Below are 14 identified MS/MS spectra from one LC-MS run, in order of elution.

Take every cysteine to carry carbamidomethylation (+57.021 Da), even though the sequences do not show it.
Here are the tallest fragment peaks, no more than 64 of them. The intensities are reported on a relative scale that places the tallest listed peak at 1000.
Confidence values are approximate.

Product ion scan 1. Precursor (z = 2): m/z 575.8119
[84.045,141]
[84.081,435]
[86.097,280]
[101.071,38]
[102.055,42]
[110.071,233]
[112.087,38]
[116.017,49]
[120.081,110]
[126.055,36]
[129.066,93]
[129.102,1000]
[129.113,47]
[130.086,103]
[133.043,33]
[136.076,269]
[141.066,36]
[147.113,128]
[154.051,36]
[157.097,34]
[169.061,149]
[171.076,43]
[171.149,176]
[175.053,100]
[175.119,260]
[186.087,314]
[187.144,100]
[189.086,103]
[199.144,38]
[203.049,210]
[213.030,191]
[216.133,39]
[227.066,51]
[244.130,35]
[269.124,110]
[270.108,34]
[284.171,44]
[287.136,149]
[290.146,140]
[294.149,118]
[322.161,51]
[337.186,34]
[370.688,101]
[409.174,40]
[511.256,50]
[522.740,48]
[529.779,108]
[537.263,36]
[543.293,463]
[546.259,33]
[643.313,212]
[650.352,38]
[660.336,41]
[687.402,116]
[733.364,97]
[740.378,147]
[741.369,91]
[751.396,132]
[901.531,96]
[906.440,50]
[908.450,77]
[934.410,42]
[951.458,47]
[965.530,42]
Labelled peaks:
y1-H2O	129.10
imm. K-NH3	84.08
b2	186.09
imm. L/I	86.10
b2-NH3	169.06
b3	287.14
imm. Q-NH3	84.05
y6	751.40
y1	147.11
y2	294.15
y6-CH4SO	687.40
b3-H2O	269.12
y1-NH3	130.09
y8-CH4SO	901.53
y8	965.53
y3	409.17
imm. Q	101.07
y5	650.35
y4	537.26
b3-NH3	270.11
Suggested sequence: GQTITLKDM(+15.99)K
P(correct): 99%

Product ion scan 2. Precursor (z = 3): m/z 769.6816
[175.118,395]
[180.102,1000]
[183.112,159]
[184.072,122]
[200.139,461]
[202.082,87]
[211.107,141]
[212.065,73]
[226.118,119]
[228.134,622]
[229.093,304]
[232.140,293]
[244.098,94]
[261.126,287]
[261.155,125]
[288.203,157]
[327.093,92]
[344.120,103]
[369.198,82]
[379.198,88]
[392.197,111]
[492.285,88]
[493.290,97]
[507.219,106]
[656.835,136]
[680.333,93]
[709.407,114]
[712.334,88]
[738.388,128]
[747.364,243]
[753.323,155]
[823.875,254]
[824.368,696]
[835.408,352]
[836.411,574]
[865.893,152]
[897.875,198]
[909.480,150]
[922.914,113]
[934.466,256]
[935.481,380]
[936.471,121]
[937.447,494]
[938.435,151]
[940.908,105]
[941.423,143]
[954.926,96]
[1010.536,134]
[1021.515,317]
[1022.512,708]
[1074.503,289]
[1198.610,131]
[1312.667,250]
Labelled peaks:
y7	824.37
b2	228.13
y8	937.45
a2	200.14
y1	175.12
y9	1074.50
y15^2+	823.88
y6	753.32
b2-NH3	211.11
y12^2+	680.33
y3	369.20
Suggested sequence: INATNM(+15.99)GDDTALHLACSHGHR
P(correct): 90%

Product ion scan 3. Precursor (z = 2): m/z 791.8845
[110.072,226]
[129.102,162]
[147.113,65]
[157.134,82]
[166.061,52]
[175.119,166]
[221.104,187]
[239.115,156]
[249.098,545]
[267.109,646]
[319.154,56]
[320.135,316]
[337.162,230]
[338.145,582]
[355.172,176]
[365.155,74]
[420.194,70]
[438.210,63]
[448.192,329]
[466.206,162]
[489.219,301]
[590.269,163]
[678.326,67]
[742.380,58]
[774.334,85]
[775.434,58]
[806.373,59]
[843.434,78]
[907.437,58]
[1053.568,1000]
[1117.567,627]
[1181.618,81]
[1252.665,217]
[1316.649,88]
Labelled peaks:
y11-CH4SO	1053.57
b2	267.11
y11	1117.57
b3	338.15
b2-H2O	249.10
b4-H2O	448.19
b3-H2O	320.14
int. HAQ	337.16
imm. H	110.07
y13-CH4SO	1252.67
y1	175.12
y5-NH3	590.27
b4	466.21
a2	239.12
y13	1316.65
y9-CH4SO	843.43
y6	678.33
a4	438.21
y8	806.37
y9	907.44
y8-CH4SO	742.38
Suggested sequence: EHAQPITGAAGDM(+15.99)LR
P(correct): 99%

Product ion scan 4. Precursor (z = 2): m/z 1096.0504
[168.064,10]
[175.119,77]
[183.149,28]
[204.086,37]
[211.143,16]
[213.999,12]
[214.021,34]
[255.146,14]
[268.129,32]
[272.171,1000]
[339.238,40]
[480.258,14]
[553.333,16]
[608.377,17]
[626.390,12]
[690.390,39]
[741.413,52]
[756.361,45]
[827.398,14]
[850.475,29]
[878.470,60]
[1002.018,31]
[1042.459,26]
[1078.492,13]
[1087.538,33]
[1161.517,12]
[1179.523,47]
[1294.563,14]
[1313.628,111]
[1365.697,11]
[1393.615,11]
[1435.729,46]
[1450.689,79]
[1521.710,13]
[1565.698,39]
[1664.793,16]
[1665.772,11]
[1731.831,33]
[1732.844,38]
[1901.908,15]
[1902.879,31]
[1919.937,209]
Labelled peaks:
y2	272.17
b18	1919.94
y12	1313.63
y13	1450.69
y1	175.12
b8	878.47
b7	741.41
b13	1435.73
y7	756.36
int. PIK	339.24
int. PIKVDH	690.39
y14	1565.70
p-NH3^2+	1087.54
b3-H2O	268.13
y18^2+	1002.02
b18-NH3	1902.88
a8	850.48
int. PI-CO	183.15
b6-H2O	608.38
int. PI	211.14
y15	1664.79
int. PIKVD	553.33
b18-H2O	1901.91
y8	827.40
int. KVDH	480.26
y2-NH3	255.15
b6	626.39
Suggested sequence: STPIKVDHPNQFAPQGSDPR
P(correct): 90%

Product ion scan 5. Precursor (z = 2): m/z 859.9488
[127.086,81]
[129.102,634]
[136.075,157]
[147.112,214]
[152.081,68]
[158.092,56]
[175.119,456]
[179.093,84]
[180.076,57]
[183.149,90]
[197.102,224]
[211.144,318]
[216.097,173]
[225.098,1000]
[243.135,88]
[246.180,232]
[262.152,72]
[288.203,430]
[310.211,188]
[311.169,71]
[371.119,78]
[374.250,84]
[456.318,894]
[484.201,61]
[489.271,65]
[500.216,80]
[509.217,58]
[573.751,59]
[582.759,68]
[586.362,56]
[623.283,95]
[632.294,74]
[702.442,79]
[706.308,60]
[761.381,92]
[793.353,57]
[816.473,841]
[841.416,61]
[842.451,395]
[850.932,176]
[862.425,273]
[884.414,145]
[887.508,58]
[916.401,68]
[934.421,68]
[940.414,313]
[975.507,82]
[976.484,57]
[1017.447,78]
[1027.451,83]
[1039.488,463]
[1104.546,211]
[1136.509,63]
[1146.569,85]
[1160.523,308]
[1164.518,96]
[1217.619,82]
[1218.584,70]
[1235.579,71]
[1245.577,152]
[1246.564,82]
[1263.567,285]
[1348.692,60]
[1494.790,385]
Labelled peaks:
b2	225.10
y4	456.32
y1-H2O	129.10
y13	1494.79
b11	1263.57
y2	246.18
a2	197.10
y1	147.11
int. VPL	310.21
p-H2O^2+	850.93
b11-H2O	1245.58
b10	1164.52
b11-H2O^2+	623.28
b11-NH3	1246.56
b9-H2O^2+	500.22
y6	702.44
b9	1017.45
b11^2+	632.29
a11	1235.58
b10^2+	582.76
a10	1136.51
b10-H2O^2+	573.75
b9^2+	509.22
Suggested sequence: HSPSDLENHFVPLVK
P(correct): 90%

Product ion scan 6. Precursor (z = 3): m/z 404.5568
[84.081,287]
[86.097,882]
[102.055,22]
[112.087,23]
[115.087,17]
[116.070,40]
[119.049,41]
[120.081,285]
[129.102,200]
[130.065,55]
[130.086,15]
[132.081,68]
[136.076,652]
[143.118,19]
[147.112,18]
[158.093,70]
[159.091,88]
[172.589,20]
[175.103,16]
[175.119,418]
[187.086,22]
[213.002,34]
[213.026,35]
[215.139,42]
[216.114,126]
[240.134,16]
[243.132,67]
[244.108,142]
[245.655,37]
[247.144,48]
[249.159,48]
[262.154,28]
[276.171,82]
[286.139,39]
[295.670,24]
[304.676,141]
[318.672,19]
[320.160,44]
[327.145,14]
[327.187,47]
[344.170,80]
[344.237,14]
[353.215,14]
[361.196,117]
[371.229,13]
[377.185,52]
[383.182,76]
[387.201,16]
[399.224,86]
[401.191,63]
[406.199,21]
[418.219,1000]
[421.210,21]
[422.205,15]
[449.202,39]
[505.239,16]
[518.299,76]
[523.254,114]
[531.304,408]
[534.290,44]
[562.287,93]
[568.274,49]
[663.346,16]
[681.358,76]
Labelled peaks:
y3	418.22
imm. L/I	86.10
imm. Y	136.08
y1	175.12
y4	531.30
imm. K-NH3	84.08
imm. F	120.08
int. GW	244.11
int. GW-CO	216.11
y2	361.20
imm. W	159.09
b2	276.17
y2-NH3	344.17
b4	518.30
b5	681.36
y1-NH3	158.09
int. EL	243.13
y3-NH3	401.19
int. KELY	534.29
int. EL-CO	215.14
imm. R-NH3	112.09
imm. E	102.06
int. ELY	406.20
y2-NH3^2+	172.59
b3-H2O	387.20
b5-H2O	663.35
int. KEL-H2O	353.22
int. KEL	371.23
Suggested sequence: FKELYLGWR
P(correct): 99%

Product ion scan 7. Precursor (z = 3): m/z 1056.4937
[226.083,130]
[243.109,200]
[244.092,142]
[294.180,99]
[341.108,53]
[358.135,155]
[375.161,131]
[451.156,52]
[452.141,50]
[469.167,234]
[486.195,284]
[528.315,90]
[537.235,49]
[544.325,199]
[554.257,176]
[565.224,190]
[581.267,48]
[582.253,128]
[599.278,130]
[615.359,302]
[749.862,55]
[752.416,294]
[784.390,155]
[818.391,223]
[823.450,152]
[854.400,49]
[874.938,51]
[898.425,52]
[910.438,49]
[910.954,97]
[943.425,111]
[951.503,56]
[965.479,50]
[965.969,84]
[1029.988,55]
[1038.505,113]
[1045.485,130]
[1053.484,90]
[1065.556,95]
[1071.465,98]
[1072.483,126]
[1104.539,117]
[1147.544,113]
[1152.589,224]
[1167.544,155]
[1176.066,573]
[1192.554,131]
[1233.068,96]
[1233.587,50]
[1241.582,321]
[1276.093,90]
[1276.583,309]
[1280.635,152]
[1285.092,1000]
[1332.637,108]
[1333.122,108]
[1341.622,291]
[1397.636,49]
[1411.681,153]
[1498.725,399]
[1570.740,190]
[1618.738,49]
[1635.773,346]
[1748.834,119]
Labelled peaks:
b14	1570.74
y6	784.39
b21^2+	1192.55
y8	1045.49
b9	1072.48
b8	943.43
y11	1332.64
y2	294.18
y16-H2O^2+	910.95
b19-NH3^2+	1053.48
y7	898.43
b15^2+	854.40
Suggested sequence: RCNINEGVEQEAVAHQSTVFNPYTEFK
P(correct): 90%

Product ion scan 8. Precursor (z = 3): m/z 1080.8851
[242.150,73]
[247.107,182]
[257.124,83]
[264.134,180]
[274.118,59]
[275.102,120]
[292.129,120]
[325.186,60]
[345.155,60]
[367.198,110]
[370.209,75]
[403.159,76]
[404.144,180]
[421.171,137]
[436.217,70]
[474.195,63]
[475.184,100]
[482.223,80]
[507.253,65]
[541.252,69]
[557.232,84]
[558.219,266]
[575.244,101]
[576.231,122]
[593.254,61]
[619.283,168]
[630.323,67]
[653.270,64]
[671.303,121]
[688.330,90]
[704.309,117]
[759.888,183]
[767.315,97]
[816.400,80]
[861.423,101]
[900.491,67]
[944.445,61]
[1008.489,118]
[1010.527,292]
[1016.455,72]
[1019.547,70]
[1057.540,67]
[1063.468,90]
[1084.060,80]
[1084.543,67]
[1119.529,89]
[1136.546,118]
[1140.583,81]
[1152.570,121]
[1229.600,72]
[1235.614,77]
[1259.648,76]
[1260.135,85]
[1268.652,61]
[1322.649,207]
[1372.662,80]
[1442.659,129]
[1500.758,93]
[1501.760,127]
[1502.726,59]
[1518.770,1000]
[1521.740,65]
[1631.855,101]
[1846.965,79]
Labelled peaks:
y13	1518.77
y11	1322.65
y13^2+	759.89
b3-NH3	404.14
a2	264.13
y5	619.28
b3	421.17
y13-H2O M+1	1501.76
b5-NH3	576.23
b2	292.13
b2-NH3	275.10
y8	1008.49
y9	1136.55
y3	367.20
y7	861.42
y14	1631.86
b5-H2O	575.24
b4-NH3	475.18
y13-H2O	1500.76
b6-H2O	688.33
y9-NH3	1119.53
int. QQ	257.12
y4	482.22
y10	1235.61
b3-H2O	403.16
y22-NH3^2+	1259.65
int. IQQ	370.21
int. IQ	242.15
b9-H2O	1057.54
b4-H2O	474.20
b5	593.25
b8-H2O	944.45
b2-H2O	274.12
Suggested sequence: QYEATIQQITAFNTLPVSVQFNKHDGYK
P(correct): 99%

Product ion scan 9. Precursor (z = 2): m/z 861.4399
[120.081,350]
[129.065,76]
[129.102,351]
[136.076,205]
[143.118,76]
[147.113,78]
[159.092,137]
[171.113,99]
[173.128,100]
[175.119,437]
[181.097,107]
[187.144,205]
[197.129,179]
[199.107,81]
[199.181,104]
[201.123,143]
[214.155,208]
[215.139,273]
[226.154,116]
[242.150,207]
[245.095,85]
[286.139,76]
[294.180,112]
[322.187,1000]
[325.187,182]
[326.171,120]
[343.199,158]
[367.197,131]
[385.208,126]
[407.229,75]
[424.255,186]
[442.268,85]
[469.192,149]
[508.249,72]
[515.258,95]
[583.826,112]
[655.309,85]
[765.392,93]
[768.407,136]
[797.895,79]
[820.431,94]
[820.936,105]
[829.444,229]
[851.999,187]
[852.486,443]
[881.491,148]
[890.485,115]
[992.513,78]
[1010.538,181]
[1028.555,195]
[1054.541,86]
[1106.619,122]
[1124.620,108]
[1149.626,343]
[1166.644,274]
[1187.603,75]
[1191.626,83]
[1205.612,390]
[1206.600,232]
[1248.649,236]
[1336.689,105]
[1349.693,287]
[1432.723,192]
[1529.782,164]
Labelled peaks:
y2	322.19
y1	175.12
imm. F	120.08
y11	1349.69
y10	1248.65
p-CH4SO^2+	829.44
imm. Y	136.08
y8	1028.56
y12-CH4SO	1432.72
y8-H2O	1010.54
y13-CH4SO	1529.78
y7	881.49
y6	768.41
b2	226.15
b12-CH4SO	1336.69
b13-H2O^2+	765.39
y9	1191.63
y4	508.25
Suggested sequence: KPM(+15.99)TGYFLFLADFR
P(correct): 99%

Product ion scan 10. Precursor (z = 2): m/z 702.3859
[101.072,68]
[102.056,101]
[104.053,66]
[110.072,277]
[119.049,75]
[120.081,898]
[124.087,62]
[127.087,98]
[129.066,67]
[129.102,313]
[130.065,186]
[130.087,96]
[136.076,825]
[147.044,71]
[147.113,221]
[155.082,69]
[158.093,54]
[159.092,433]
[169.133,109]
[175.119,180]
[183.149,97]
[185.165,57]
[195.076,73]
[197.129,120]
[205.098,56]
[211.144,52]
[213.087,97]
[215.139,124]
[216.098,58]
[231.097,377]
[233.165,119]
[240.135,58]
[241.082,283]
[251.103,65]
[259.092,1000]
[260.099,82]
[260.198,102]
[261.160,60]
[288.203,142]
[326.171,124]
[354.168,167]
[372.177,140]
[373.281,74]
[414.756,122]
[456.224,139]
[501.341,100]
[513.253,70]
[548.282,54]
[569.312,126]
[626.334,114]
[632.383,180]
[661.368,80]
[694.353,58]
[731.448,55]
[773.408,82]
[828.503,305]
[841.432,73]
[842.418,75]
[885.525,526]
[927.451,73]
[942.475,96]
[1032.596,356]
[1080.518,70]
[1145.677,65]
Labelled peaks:
b2	259.09
imm. F	120.08
y8	885.53
a2	231.10
y9	1032.60
y1-H2O	129.10
y7	828.50
b2-H2O	241.08
y1	147.11
y5	632.38
b3-H2O	354.17
b3	372.18
int. PVMQI	569.31
y7^2+	414.76
int. PV	197.13
int. IF-CO	233.17
int. PV-CO	169.13
y2	260.20
a1	102.06
y4	501.34
int. GP-CO	127.09
y1-NH3	130.09
y3	373.28
int. GP	155.08
imm. Q	101.07
imm. M	104.05
y10	1145.68
int. IF	261.16
int. FG	205.10
y6	731.45
Suggested sequence: EEIFGPVMQIIK
P(correct): 99%

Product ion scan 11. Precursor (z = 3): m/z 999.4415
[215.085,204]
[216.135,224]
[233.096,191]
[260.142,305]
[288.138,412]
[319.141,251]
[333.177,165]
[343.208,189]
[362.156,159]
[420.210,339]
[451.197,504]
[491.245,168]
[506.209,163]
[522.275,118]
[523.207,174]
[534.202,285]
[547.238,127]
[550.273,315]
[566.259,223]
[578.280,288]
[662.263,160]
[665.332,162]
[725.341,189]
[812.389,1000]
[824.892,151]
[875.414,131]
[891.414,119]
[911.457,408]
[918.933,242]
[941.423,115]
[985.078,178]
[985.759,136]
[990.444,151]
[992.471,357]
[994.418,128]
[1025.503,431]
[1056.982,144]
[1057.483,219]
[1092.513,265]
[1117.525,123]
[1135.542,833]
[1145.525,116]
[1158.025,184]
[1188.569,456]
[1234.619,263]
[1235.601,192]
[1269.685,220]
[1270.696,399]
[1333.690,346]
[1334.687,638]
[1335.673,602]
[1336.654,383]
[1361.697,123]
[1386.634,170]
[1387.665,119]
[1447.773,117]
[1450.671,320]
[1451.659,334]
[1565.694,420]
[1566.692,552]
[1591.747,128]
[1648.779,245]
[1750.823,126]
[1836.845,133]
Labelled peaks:
y8	812.39
y11	1135.54
y9	911.46
y20^2+	992.47
y4	420.21
y6	578.28
b5-NH3	534.20
y22^2+	1092.51
y12	1234.62
int. FGN	319.14
y17	1648.78
y19^2+	918.93
y21^2+ M+1	1057.48
b2-H2O	215.09
b2	233.10
y7	725.34
y23^2+	1158.03
y5	491.25
y3	333.18
b3-H2O	362.16
y17^2+	824.89
y21^2+	1056.98
y19	1836.85
y18^2+	875.41
y16	1591.75
y11-H2O	1117.53
Suggested sequence: MTFGNMMAEFSTGGGGWVHSVSFSASGEK
P(correct): 99%

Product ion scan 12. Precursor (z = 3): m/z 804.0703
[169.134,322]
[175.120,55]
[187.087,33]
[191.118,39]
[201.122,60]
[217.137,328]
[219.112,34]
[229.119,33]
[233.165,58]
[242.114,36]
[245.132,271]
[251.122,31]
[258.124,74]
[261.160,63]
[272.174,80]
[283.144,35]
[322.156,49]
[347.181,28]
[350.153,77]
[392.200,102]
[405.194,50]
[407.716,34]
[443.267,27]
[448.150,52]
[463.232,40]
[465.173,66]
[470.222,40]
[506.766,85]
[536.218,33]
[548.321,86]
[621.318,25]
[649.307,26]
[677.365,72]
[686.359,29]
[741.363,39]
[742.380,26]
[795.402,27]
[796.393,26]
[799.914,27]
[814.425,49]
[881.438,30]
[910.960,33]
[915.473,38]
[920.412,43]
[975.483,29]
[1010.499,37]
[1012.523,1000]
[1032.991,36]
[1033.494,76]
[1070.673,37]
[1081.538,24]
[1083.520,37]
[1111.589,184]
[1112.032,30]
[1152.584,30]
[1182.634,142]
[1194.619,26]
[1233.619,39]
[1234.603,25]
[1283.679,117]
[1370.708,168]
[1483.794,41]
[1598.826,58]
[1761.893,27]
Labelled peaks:
y8	1012.52
a2	217.14
b2	245.13
y9	1111.59
y12	1370.71
y10	1182.63
y11	1283.68
b3	392.20
y4	548.32
y8^2+	506.77
y2	272.17
int. WY	350.15
int. AW	258.12
y5	677.37
y14	1598.83
y1	175.12
int. FAW	405.19
int. WY-CO	322.16
y6	814.43
y13	1483.79
int. PTHEYL	741.36
int. FA-CO	191.12
y7	915.47
int. FA	219.11
y6^2+	407.72
int. DL	229.12
int. AWYD	536.22
y15^2+	881.44
y15	1761.89
y14^2+	799.91
Suggested sequence: LMFAWYDLSTAVPTHEYLPR
P(correct): 99%

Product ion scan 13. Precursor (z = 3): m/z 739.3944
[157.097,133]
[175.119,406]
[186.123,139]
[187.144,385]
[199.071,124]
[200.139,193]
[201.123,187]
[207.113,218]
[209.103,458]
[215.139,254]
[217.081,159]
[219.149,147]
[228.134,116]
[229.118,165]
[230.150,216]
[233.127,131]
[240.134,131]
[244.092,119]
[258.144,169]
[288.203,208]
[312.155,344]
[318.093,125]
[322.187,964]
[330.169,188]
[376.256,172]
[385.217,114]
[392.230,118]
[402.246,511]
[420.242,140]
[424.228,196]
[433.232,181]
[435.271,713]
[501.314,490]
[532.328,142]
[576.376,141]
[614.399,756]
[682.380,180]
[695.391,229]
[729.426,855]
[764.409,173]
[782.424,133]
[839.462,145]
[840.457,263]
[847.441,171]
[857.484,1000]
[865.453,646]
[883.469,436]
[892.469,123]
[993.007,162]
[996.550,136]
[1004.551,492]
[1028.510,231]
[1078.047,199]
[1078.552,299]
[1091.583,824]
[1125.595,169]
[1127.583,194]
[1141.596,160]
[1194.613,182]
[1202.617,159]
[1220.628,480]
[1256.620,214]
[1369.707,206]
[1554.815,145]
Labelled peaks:
y7	857.48
b3	322.19
y6	729.43
y9	1091.58
y5	614.40
b4	435.27
b8-H2O	865.45
y3	402.25
y8	1004.55
y4	501.31
y10	1220.63
b2	209.10
b8	883.47
y1	175.12
int. TL-CO	187.14
y7-NH3	840.46
int. TL	215.14
b6	695.39
y2	288.20
int. NL-CO	200.14
int. DL-CO	201.12
b11-H2O	1194.61
b8-H2O^2+	433.23
b7-H2O	764.41
b10	1125.60
int. DL	229.12
y10-H2O	1202.62
int. ES	217.08
b5	532.33
y7-H2O^2+	420.24
b9	996.55
b7	782.42
int. ES-H2O	199.07
int. QD	244.09
int. NL	228.13
y3-NH3	385.22
Suggested sequence: AHLLPYSTLESFQDLVNLR
P(correct): 99%

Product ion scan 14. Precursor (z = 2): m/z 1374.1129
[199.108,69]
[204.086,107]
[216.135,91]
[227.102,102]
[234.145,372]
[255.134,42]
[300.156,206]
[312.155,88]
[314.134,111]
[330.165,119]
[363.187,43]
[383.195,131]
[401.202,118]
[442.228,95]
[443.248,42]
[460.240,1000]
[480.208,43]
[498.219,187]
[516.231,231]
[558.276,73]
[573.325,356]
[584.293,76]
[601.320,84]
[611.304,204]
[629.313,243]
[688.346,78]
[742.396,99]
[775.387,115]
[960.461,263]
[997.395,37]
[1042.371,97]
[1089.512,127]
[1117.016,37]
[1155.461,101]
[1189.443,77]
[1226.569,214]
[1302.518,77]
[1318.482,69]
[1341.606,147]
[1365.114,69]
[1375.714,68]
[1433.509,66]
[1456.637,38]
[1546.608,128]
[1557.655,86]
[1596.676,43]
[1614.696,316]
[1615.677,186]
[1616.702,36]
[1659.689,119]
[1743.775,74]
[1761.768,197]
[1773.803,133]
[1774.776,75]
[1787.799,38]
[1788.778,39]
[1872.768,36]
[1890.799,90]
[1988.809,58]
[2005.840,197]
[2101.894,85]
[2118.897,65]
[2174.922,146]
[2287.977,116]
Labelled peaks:
y4	460.24
y2	234.15
y5	573.33
y15	1614.70
y9	960.46
b6	629.31
b5	516.23
y11	1226.57
b3	300.16
b6-H2O	611.30
y16	1761.77
y18	2005.84
b5-H2O	498.22
y12	1341.61
b20	2174.92
b4-H2O	383.20
y10	1089.51
int. LTD	330.17
b4	401.20
b21	2287.98
y7	775.39
int. PES	314.13
int. PE	227.10
b7	742.40
y4-H2O	442.23
y2-H2O	216.14
y17	1890.80
int. LTD-H2O	312.16
y14	1557.66
y19-NH3	2101.89
a6	601.32
y6	688.35
y16-H2O	1743.78
p-H2O^2+	1365.11
int. PE-CO	199.11
y19	2118.90
y18-NH3	1988.81
y15-H2O	1596.68
y3	363.19
int. LTDL	443.25
y13	1456.64
y17-H2O	1872.77
Suggested sequence: DALTDLLDEFGTDDHEGQSDLPESK
P(correct): 99%

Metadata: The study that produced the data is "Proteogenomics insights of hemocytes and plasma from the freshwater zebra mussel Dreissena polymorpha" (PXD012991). The sample is from Dreissena polymorpha. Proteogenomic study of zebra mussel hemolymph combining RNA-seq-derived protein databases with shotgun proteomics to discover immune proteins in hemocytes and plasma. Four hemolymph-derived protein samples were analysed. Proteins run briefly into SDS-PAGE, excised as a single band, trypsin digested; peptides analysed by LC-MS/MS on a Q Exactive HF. For digestion, trypsin was used.